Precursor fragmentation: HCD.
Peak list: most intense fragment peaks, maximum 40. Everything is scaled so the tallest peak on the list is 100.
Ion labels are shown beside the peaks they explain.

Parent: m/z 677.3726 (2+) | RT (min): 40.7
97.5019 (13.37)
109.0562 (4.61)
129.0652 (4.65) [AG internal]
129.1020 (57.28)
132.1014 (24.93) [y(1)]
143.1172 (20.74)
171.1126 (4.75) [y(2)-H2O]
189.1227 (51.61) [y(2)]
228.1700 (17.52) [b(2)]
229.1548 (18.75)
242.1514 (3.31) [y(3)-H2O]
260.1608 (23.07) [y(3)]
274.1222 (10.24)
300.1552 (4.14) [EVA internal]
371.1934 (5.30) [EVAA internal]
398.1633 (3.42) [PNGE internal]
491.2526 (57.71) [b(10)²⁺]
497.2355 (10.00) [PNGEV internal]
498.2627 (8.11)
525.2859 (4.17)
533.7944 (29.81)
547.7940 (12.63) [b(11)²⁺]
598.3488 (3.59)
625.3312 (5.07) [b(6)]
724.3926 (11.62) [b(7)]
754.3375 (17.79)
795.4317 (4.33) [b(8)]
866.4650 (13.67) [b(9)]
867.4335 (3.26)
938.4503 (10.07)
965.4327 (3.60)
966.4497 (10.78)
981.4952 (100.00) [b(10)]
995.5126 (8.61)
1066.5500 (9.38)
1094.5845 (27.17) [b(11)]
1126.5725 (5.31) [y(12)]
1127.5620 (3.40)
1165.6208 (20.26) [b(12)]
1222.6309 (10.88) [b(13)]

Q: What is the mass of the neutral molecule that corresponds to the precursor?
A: 1352.731 Da, from (m/z − 1.00728) × 2.

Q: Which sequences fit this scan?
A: VKPNGEVAADLAGL
ID confidence: confident

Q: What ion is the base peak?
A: That peak, m/z 981.4952, is b(10): the first 10 residues (VKPNGEVAAD), charge 1+.

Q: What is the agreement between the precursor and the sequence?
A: Taking 677.3723 as the calculated m/z, the error equals +0.5 ppm.

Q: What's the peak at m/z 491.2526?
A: The signal at m/z 491.2526 is annotated b(10)²⁺: the first 10 residues (VKPNGEVAAD), charge 2+.